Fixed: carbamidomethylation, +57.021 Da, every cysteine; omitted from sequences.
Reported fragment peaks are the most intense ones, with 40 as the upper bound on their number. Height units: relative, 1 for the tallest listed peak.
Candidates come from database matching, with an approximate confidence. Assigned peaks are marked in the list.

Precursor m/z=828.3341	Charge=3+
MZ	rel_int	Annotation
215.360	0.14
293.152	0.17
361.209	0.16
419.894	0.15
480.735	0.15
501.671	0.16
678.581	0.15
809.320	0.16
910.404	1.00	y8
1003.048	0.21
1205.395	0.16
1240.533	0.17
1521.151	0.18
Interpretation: NNNSM[Oxidation]SSHNDNDNIGNSNYNNK [60%]; other [40%]
Neutral mass: 2481.980 Da

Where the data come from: The sample was prepared from Saccharomyces cerevisiae. Sample details: material: affinity pull-down eluate. The proteins had been digested by trypsin. The experiment used Orbitrap Fusion Lumos as its mass spectrometer. Fragments with a clear isotope pattern were recalculated as singly charged ions.